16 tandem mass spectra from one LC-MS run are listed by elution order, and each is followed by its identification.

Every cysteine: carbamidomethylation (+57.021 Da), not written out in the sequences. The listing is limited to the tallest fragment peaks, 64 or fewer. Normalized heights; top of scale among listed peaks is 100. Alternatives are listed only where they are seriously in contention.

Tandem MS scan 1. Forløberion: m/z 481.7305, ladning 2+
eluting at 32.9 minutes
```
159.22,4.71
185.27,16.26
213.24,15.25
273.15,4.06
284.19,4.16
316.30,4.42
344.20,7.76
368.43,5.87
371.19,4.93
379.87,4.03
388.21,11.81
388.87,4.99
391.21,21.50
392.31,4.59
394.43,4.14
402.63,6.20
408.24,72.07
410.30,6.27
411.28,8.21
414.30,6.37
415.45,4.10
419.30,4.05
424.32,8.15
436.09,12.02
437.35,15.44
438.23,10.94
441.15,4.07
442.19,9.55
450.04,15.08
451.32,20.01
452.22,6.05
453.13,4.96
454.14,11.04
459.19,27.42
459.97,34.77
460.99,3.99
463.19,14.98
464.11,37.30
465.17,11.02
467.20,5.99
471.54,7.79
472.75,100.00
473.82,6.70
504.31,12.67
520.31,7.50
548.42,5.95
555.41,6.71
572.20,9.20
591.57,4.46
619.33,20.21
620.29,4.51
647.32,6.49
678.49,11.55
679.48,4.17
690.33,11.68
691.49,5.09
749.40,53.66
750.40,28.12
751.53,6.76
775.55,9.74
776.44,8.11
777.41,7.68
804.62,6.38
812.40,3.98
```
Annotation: 472.75 [p-18^2], 459.19 [b5], 391.21 [y3], 619.33 [y5], 504.31 [y4], 690.33 [y6], 442.19 [b5-17], 572.20 [b6], 344.20 [b4], 691.49 [y6+i], 159.22 [b2], 392.31 [y3+i], 620.29 [y5+i], 441.15 [b5-18], 273.15 [b3]
Potential peptides: {"TGNADLPM(ox)K": "90%"}
Molecular formula: C39H67N11O15S
Bond coverage: 5 of 8
Species: Myxococcus xanthus

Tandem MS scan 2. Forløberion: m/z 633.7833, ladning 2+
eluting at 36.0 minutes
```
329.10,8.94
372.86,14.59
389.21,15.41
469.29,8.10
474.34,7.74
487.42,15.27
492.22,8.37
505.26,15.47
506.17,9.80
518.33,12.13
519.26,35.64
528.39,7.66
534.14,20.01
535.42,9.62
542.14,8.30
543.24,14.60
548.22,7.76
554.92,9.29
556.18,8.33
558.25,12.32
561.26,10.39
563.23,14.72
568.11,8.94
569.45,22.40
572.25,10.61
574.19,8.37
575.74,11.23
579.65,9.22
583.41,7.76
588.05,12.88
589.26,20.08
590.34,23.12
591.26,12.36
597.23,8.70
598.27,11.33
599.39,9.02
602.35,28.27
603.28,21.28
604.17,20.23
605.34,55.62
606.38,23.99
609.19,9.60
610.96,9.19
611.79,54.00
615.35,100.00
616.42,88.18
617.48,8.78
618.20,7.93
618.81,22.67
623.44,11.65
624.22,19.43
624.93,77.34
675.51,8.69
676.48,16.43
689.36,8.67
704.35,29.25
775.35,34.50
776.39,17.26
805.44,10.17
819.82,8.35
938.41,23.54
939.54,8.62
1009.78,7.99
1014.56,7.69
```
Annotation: 624.93 [p-18^2], 519.26 [y5], 775.35 [y8], 704.35 [y7], 938.41 [y9], 590.34 [y6], 776.39 [y8+i], 505.26 [y10^2], 563.23 [b6], 598.27 [y12^2], 572.25 [y6-18], 805.44 [b9], 329.10 [b4], 939.54 [y9+i], 492.22 [b5], 474.34 [b5-18]
Potential peptides: {"AGEAYANAGEDAK": "99%"}
Molecular formula: C52H79N15O22
Bond coverage: 8 of 12
Species: Myxococcus xanthus

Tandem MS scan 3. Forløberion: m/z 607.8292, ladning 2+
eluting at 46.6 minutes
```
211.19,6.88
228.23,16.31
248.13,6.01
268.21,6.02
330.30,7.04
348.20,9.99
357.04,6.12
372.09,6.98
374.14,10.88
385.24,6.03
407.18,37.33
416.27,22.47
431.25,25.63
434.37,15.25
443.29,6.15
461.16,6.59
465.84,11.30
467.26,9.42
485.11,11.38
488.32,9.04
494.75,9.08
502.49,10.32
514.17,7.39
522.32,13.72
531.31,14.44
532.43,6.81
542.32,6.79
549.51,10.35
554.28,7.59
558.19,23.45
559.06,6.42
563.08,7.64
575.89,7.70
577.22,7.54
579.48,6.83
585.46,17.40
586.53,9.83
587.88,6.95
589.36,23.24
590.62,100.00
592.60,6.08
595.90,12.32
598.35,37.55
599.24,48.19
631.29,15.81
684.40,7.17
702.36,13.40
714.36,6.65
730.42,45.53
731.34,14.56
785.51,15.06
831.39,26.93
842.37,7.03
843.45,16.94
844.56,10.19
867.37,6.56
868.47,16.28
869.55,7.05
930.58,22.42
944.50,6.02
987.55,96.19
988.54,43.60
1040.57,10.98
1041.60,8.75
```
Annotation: 987.55 [y9], 599.24 [p-18^2], 730.42 [y6], 988.54 [y9+i], 416.27 [y3], 930.58 [y8], 843.45 [y7], 228.23 [b2], 731.34 [y6+i], 531.31 [y4], 465.84 [y8^2], 1040.57 [b10], 549.51 [y10-18^2], 844.56 [y7+i], 467.26 [b5-18], 494.75 [y9^2], 1041.60 [b10+i], 684.40 [b7], 372.09 [b4], 211.19 [b2-17], 532.43 [y4+i], 268.21 [b3-17]
Potential peptides: {"VQGSIQADQLR": "99%"}
Molecular formula: C50H87N17O18
Bond coverage: 7 of 10
Species: Myxococcus xanthus

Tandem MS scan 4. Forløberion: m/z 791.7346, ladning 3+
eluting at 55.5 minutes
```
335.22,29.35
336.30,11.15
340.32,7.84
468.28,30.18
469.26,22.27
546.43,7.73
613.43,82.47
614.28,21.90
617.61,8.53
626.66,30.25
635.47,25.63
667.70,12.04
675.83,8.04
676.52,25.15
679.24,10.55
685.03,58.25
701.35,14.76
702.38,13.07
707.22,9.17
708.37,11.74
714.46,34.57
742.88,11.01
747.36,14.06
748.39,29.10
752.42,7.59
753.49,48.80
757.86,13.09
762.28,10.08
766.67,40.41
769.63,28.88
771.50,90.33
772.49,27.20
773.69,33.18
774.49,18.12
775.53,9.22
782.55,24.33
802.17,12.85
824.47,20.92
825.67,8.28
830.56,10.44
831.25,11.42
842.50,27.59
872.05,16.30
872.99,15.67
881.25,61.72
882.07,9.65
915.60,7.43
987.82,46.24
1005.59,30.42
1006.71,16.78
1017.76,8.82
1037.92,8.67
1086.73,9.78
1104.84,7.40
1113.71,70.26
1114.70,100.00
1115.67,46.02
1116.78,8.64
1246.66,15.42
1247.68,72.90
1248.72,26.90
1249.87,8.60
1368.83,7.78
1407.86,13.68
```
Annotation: 771.50 [y9], 613.43 [y7], 881.25 [b18^2], 685.03 [b14^2], 753.49 [y9-18 or y24^3], 987.82 [y22^2], 766.67 [b15^2], 714.46 [y8], 1005.59 [y11], 842.50 [y10], 772.49 [y9+i], 635.47 [b13^2], 614.28 [y7+i], 824.47 [y10-18], 1006.71 [y11+i], 872.05 [b18-18^2], 1246.66 [y14], 802.17 [b16^2], 830.56 [b17^2], 825.67 [y10-18+i], 1368.83 [b14], 1104.84 [y12]
Potential peptides: {"NERPTGIGNSTAAVYAGTPGAGGVR": "90%"}
Molecular formula: C99H161N33O35
Bond coverage: 8 of 24
Species: Myxococcus xanthus

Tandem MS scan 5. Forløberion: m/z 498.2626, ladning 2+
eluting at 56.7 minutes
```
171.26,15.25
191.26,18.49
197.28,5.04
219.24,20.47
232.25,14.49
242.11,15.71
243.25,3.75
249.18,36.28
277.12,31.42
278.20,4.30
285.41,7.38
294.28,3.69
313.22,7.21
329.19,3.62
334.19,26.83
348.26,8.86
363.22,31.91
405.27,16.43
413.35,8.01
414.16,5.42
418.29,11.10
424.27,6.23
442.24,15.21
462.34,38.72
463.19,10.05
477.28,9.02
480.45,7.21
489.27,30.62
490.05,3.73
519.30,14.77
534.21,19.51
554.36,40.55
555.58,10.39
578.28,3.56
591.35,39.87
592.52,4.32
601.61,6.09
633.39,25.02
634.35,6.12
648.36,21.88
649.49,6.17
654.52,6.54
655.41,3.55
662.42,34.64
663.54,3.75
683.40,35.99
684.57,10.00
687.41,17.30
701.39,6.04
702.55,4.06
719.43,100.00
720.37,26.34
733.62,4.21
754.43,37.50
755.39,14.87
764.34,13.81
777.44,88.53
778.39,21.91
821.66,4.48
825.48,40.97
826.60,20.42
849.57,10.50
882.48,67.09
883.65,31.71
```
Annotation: 882.48 [y8], 825.48 [y7], 554.36 [y4], 754.43 [y6], 683.40 [y5], 883.65 [y8+i], 489.27 [p-18^2], 826.60 [y7+i], 242.11 [b3], 171.26 [b2], 442.24 [b5], 755.39 [y6+i], 849.57 [b8], 684.57 [y5+i], 413.35 [y7^2], 313.22 [b4], 424.27 [b5-18], 294.28 [y2]
Potential peptides: {"IGAAEPYFK": "99%"}
Molecular formula: C48H70N10O13
Bond coverage: 7 of 8
Species: Myxococcus xanthus

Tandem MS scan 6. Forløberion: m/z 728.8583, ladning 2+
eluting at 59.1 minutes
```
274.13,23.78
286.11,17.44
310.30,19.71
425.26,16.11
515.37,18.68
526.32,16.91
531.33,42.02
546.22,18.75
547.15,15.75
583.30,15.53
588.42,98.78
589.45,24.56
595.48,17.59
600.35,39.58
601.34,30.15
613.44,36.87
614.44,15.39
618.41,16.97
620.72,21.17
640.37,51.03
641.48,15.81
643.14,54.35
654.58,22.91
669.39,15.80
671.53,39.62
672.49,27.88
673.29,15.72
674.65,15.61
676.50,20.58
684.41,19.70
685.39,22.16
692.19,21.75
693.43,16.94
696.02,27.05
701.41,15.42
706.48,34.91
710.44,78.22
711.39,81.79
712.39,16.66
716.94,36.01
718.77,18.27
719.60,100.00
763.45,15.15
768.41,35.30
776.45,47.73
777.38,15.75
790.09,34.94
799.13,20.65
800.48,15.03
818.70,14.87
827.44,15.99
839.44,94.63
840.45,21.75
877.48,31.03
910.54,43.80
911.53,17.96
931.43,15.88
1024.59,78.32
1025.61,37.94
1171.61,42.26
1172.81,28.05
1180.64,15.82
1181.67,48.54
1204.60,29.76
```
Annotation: 719.60 [p-18^2], 839.44 [y7], 1024.59 [y9], 643.14 [y11^2], 640.37 [y5], 910.54 [y8], 1171.61 [y10], 600.35 [b6-18], 1025.61 [y9+i], 768.41 [y6], 1172.81 [y10+i], 840.45 [y7+i], 310.30 [y2], 911.53 [y8+i], 286.11 [b3], 618.41 [b6], 526.32 [y4], 425.26 [y3], 931.43 [b9], 641.48 [y5+i], 800.48 [b8-17]
Potential peptides: {"TALFNAAQNTDYK": "99%"}
Molecular formula: C64H97N17O22
Bond coverage: 10 of 12
Species: Myxococcus xanthus

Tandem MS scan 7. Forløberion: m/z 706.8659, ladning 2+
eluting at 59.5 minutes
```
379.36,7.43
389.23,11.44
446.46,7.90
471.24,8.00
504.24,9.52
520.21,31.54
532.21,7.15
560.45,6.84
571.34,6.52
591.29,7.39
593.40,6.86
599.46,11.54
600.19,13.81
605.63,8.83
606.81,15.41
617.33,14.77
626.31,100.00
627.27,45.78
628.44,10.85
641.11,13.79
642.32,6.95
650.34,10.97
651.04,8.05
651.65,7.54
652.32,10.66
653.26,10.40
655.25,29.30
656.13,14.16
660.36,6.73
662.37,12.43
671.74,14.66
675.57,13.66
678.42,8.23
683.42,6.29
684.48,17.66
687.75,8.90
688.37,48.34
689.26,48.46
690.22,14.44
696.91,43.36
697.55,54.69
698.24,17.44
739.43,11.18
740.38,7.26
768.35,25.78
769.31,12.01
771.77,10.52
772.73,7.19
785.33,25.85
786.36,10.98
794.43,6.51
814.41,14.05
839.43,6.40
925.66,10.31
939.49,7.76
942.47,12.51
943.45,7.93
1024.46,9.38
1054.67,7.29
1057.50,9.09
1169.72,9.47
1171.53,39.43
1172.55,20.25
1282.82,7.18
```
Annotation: 697.55 [p-18^2], 1171.53 [y9], 1172.55 [y9+i], 814.41 [y6], 942.47 [y7], 599.46 [b5], 389.23 [y3], 650.34 [y10^2], 504.24 [y4], 1024.46 [b8], 1057.50 [y8], 471.24 [b4], 943.45 [y7+i], 571.34 [a5]
Potential peptides: {"LKNDQYFDTLR": "99%"}
Molecular formula: C63H97N17O20
Bond coverage: 7 of 10
Species: Myxococcus xanthus

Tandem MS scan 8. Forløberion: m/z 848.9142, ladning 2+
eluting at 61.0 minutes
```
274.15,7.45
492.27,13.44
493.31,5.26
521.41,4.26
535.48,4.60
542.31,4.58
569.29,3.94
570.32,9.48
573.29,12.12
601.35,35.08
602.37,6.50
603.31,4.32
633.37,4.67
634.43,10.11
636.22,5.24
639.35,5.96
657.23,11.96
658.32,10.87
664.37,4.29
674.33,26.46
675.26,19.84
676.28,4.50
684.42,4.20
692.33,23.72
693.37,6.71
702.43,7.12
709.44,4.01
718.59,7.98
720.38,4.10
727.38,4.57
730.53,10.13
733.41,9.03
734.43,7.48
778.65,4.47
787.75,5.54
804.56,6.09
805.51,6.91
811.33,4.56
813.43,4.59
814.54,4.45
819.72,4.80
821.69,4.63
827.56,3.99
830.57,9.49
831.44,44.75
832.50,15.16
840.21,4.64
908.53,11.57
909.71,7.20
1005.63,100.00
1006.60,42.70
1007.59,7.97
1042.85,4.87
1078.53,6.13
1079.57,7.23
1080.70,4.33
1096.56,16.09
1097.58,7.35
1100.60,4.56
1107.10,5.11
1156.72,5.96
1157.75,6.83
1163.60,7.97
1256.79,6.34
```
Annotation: 1005.63 [y9], 1006.60 [y9+i], 601.35 [y5], 674.33 [b7-18], 692.33 [b7], 1096.56 [b11], 573.29 [b6-18], 908.53 [y8], 1163.60 [y11], 274.15 [y2], 1097.58 [b11+i], 1079.57 [b11-17], 909.71 [y8+i], 693.37 [b7+i], 602.37 [y5+i], 1078.53 [b11-18], 811.33 [y7], 1080.70 [b11-17+i], 664.37 [a7]
Potential peptides: {"NFSGQGTPPPIPDDVR": "99%"}
Molecular formula: C74H113N21O25
Bond coverage: 6 of 15
Species: Myxococcus xanthus

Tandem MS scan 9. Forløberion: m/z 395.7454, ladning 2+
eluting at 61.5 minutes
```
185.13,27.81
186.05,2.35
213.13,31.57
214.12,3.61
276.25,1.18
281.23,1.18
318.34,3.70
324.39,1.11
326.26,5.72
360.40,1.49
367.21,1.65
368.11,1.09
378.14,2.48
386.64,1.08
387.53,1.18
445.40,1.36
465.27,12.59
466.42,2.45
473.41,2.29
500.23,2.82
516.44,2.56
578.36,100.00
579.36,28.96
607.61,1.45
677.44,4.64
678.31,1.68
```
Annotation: 578.36 [y5], 213.13 [b2], 579.36 [y5+i], 185.13 [a2], 465.27 [y4], 326.26 [b3], 677.44 [y6], 318.34 [y3], 466.42 [y4+i], 473.41 [b4], 678.31 [y6+i]
Potential peptides: {"IVLFGNK": "99%"}
Molecular formula: C38H63N9O9
Bond coverage: 4 of 6
Species: Myxococcus xanthus

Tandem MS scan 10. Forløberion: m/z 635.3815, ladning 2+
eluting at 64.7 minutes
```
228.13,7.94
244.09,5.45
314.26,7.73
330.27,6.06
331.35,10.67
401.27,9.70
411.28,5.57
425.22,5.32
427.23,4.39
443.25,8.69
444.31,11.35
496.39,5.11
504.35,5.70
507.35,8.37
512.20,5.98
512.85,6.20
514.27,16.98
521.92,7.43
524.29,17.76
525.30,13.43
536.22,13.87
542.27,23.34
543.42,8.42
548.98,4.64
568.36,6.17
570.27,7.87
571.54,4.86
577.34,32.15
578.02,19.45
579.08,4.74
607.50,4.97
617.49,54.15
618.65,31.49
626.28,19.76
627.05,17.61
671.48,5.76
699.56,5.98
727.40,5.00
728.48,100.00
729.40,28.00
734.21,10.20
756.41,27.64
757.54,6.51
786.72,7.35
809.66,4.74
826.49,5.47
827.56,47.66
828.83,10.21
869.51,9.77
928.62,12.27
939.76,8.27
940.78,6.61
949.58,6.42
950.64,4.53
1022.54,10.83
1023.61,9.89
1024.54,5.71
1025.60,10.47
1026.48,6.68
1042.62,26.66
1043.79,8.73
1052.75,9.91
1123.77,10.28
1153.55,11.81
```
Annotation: 728.48 [y7], 827.56 [y8], 729.40 [y7+i], 1042.62 [y10], 542.27 [b5], 626.28 [p-18^2], 524.29 [b5-18], 514.27 [a5], 928.62 [y9], 444.31 [y4], 331.35 [y3], 1025.60 [y10-17], 1123.77 [b11], 1052.75 [b10], 1043.79 [y10+i], 443.25 [b4], 543.42 [y5], 228.13 [b2], 521.92 [y10^2], 1026.48 [y10-17+i], 512.85 [y10-18^2], 671.48 [y6], 826.49 [b8], 425.22 [b4-18], 727.40 [b7], 427.23 [y4-17]
Potential peptides: {"INNTVGQVLLAK": "99%"}
Molecular formula: C56H100N16O17
Bond coverage: 10 of 11
Species: Myxococcus xanthus

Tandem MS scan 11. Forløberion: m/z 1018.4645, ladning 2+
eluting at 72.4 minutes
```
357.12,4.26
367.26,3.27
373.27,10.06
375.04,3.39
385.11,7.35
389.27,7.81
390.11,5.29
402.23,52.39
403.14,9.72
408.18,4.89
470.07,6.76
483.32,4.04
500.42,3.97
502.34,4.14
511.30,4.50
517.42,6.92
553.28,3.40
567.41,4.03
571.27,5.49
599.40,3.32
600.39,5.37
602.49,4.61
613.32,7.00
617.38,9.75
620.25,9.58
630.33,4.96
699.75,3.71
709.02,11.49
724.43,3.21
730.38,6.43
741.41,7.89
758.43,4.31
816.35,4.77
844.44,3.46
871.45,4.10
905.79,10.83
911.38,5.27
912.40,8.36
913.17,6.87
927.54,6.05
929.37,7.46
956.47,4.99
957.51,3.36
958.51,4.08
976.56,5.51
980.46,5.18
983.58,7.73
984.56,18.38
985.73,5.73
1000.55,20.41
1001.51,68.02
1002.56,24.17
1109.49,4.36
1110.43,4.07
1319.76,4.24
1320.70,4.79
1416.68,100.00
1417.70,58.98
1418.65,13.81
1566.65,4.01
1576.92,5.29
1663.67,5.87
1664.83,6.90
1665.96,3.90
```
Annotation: 1416.68 [y12], 1417.70 [y12+i], 709.02 [y12^2], 373.27 [y3 or b3], 620.25 [b5], 912.40 [y15^2], 927.54 [b8], 571.27 [y5], 980.46 [y8], 1109.49 [y9], 1319.76 [y11], 1566.65 [b13], 553.28 [y5-18]
Potential peptides: {"LVCSCPPIEDYMTPEPK": "99%"}
Molecular formula: C88H138N20O29S3
Bond coverage: 7 of 16
Species: Myxococcus xanthus

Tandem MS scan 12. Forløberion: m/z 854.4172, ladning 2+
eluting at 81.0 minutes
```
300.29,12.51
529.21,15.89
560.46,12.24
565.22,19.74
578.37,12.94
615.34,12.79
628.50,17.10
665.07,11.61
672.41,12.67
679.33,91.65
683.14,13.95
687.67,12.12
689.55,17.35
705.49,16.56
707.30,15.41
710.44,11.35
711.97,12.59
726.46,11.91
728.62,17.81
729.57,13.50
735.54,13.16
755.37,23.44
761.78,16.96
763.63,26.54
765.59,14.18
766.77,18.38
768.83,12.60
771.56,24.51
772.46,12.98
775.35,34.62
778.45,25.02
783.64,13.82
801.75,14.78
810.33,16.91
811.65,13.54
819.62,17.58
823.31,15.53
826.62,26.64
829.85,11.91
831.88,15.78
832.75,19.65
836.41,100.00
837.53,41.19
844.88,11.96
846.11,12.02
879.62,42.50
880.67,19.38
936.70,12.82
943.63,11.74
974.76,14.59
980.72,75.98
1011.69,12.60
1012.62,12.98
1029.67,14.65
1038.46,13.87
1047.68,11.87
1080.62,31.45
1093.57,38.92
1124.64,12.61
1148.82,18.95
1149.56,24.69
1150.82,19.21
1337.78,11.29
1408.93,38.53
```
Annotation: 679.33 [y6], 980.72 [y9], 879.62 [y8], 1093.57 [y10], 1408.93 [y13], 778.45 [y7], 565.22 [y5], 880.67 [y8+i], 728.62 [b6], 761.78 [y14^2], 1029.67 [b9], 811.65 [b7-18], 615.34 [b5], 1011.69 [b9-18], 300.29 [b2], 710.44 [b6-18], 1337.78 [y12]
Potential peptides: {"WLADELTTVNSTMAR": "99%"}
Molecular formula: C73H118N20O25S
Bond coverage: 9 of 14
Species: Myxococcus xanthus

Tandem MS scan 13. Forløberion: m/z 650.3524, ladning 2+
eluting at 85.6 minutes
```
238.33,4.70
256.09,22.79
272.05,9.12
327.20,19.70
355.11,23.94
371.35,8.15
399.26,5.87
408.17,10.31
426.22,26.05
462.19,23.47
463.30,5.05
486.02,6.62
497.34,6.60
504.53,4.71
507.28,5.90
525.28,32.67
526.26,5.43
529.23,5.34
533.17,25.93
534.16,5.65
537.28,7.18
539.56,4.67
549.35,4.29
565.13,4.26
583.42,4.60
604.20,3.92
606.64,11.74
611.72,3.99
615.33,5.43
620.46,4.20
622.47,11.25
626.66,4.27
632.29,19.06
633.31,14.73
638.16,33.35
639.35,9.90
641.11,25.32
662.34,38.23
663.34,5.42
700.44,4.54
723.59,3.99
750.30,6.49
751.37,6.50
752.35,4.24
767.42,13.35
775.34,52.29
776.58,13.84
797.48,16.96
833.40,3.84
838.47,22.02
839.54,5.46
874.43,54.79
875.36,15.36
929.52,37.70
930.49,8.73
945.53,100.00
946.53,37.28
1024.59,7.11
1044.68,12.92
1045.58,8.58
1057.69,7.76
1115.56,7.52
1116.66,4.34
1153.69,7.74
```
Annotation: 945.53 [y8], 874.43 [y7], 775.34 [y6], 662.34 [y5], 946.53 [y8+i], 525.28 [b6], 426.22 [b5], 533.17 [y4], 355.11 [b4], 462.19 [y3], 256.09 [b3], 838.47 [b9], 327.20 [a4], 875.36 [y7+i], 767.42 [b8], 1044.68 [y9], 408.17 [b5-18], 1045.58 [y9+i], 1153.69 [b11], 1115.56 [y10], 1024.59 [b10], 497.34 [a6], 507.28 [b6-18], 534.16 [y4+i], 839.54 [b9+i], 526.26 [b6+i], 663.34 [y5+i], 463.30 [y3+i], 1116.66 [y10+i], 620.46 [b7-18]
Potential peptides: {"SPAVAVLEAWEK": "99%"}
Molecular formula: C60H94N14O18
Bond coverage: 10 of 11
Species: Myxococcus xanthus

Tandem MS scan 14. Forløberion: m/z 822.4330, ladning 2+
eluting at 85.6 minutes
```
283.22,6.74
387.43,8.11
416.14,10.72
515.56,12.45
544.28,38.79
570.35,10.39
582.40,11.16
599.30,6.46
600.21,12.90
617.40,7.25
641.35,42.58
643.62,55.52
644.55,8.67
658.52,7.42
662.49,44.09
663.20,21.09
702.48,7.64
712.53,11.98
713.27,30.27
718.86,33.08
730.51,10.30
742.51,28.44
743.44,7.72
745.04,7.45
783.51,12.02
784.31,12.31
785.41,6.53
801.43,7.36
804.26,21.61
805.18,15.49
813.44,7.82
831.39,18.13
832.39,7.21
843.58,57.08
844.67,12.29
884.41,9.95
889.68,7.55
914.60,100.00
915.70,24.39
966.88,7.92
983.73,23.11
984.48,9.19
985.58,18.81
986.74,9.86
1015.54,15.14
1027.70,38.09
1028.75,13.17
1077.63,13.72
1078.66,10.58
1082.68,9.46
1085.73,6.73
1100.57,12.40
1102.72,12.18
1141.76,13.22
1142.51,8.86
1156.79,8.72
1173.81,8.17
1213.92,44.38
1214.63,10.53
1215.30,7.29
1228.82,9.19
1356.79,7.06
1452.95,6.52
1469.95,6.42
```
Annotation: 914.60 [y8], 843.58 [y7], 1213.92 [y11], 662.49 [y13-18^2], 544.28 [y4], 1027.70 [y9], 742.51 [y6], 915.70 [y8+i], 1028.75 [y9+i], 600.21 [b7-17], 1100.57 [b12], 784.31 [b9-17], 844.67 [y7+i], 730.51 [b8], 884.41 [b10-18], 1082.68 [b12-18], 1156.79 [y10], 813.44 [p-18^2], 743.44 [y6+i], 702.48 [a8], 801.43 [b9], 617.40 [b7], 1356.79 [b14], 785.41 [b9-17+i], 599.30 [b7-18], 1469.95 [b15]
Potential peptides: {"MGNGAGELATVVQQLR": "99%"}
Molecular formula: C68H118N22O23S
Bond coverage: 9 of 15
Species: Myxococcus xanthus

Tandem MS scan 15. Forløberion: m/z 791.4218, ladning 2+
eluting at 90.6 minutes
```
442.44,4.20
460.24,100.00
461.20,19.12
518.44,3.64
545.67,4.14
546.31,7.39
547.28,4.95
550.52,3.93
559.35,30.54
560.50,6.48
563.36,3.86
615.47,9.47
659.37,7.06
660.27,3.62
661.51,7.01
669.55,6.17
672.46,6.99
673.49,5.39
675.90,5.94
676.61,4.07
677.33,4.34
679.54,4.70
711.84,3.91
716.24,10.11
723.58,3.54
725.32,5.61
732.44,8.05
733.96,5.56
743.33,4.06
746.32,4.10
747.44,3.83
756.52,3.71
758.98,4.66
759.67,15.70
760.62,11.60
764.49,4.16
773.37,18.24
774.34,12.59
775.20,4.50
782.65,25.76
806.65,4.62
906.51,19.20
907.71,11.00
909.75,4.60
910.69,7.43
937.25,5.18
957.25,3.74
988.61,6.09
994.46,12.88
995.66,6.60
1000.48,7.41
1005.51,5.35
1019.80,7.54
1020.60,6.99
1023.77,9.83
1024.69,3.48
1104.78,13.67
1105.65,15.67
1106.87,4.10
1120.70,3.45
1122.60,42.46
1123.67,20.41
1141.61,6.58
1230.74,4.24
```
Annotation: 460.24 [y4], 1122.60 [b10], 559.35 [y5], 782.65 [p-18^2], 1123.67 [b10+i], 906.51 [y8], 461.20 [y4+i], 759.67 [y7], 1105.65 [b10-17], 1104.78 [b10-18], 907.71 [y8+i], 1023.77 [b9], 1019.80 [y9], 910.69 [b8], 546.31 [b5-17], 659.37 [b6-17], 672.46 [y6], 560.50 [y5+i], 442.44 [y4-18], 676.61 [b6], 563.36 [b5], 660.27 [b6-17+i], 1024.69 [b9+i]
Potential peptides: {"QAAEYLFSLVPSTR": "90%"}
Molecular formula: C72H112N18O22
Bond coverage: 6 of 13
Species: Myxococcus xanthus

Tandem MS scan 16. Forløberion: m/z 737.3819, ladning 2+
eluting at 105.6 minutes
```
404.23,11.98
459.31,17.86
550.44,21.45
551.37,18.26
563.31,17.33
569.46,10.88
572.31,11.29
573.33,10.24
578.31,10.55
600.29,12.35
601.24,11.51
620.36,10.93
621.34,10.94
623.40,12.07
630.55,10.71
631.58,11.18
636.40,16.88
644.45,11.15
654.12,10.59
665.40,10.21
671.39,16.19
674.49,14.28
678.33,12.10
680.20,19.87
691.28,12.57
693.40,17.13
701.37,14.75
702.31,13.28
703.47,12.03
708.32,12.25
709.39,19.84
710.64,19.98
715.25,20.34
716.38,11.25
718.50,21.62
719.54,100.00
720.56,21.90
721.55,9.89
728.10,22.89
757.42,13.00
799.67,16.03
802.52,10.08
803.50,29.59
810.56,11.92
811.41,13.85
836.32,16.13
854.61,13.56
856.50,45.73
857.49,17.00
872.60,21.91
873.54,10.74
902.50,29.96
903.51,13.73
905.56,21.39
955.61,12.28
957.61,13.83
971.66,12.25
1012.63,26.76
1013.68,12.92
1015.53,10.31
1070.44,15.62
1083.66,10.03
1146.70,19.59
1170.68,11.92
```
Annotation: 856.50 [y8], 1012.63 [y10], 857.49 [y8+i], 636.40 [y6], 799.67 [y7], 1013.68 [y10+i], 600.29 [b7-18], 955.61 [y9], 1170.68 [y12], 1083.66 [y11]
Potential peptides: {"FGVSAGVGYSFGAVR": "90%"}
Molecular formula: C68H100N18O19
Bond coverage: 7 of 14
Species: Myxococcus xanthus

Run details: Sample from Myxococcus xanthus DK 1622. The sample: strain: DK1622; material: colony cells from interaction zone; medium: CTT agar (1.5%); pairing: wild type with wild type (non-boundary); genotype: wild type. The proteins underwent trypsin digestion. Fragmentation was carried out by CID, with LTQ Orbitrap Velos as the instrument. Fragment m/z values are accurate only to about 0.5.